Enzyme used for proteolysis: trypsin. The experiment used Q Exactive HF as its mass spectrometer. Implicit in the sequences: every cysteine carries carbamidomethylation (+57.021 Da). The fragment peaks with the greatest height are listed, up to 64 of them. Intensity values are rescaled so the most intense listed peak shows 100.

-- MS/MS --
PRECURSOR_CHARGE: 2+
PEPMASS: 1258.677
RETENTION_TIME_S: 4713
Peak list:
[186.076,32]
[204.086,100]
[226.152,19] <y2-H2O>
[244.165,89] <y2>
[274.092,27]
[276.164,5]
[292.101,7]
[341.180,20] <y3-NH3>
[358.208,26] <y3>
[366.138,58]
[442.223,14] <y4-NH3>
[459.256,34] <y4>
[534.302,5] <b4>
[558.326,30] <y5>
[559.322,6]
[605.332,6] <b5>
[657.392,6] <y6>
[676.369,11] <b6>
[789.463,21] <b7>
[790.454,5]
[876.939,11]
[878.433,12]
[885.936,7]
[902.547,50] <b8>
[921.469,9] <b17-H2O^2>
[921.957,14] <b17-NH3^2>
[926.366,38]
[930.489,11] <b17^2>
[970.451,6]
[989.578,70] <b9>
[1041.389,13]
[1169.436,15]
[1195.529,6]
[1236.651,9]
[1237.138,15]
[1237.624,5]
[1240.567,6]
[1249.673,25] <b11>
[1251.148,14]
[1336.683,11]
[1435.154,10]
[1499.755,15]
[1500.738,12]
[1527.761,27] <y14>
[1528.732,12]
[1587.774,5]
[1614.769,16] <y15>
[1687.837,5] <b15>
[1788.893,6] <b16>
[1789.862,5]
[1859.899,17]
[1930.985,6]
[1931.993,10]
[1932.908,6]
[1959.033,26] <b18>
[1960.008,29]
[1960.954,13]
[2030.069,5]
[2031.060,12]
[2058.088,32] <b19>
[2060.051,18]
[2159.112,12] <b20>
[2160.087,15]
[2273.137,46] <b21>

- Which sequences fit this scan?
  RYTIAALLSPYSYSTTAVVTNPK [firm, 99%]

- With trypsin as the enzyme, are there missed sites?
  1, after R1.

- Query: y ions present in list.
  y2, y3, y4, y5, y6, y14 and y15.

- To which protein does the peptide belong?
  Transthyretin (TTR, P02766), residues 124 to 146.

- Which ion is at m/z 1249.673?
  Identity of m/z 1249.673: b11 - the first 11 residues (RYTIAALLSPY), charge 1+.